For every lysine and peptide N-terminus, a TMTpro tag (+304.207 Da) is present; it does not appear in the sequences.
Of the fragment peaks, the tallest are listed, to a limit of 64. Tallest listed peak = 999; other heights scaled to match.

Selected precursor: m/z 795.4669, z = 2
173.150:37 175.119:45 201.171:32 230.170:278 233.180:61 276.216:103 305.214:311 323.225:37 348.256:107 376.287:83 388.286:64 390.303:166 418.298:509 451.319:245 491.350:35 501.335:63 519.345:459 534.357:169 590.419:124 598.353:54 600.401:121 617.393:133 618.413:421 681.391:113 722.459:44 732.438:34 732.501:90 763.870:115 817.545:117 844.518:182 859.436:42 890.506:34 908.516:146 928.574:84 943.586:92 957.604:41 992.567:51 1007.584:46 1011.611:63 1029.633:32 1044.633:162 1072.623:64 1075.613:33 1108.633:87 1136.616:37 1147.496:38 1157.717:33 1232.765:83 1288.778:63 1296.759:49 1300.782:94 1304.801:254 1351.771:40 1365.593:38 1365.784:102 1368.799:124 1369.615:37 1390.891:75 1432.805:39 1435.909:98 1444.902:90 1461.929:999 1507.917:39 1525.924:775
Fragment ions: 451.319 is y1 +K; 598.353 is y2 +M(ox); 859.436 is y4 +NM(ox); 418.298 is b1 +L; 519.345 is b2 +T; 618.413 is b3 +V; 992.567 is b6 +LNM(ox); 534.357 is y2-CH4SO; 681.391 is y3-CH4SO; 908.516 is y5-CH4SO; 1007.584 is y6-CH4SO; 1108.633 is y7-CH4SO; 501.335 is b2-H2O; 600.401 is b3-H2O; 928.574 is b6-CH4SO; 1075.613 is b7-CH4SO; 390.303 is a1; 491.350 is a2; 590.419 is a3; 305.214 is cleaved tag
Assignment: LTVLNM(ox)M(ox)K (secure)
Mods: oxidation on M6 and oxidation on M7 | Elemental formula: C57[13C]14H126N12[15N]4O19S2 | Calculated mass: 1588.9178 Da | Error: +0.9 ppm | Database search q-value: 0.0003 | Protein: Titin (Ttn, A2ASS6) | Location: 2595-2602 | Observed mass: 1588.919 Da | Order taken from the database: N5-M6

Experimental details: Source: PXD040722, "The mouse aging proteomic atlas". The sample originates from Mus musculus. Sample conditions: strain: C57BL/6J; genotype: wild type; mixed in run: ages 6, 15, 24 and 30 months. The digesting enzyme was trypsin. These spectra were measured on Orbitrap Fusion Lumos.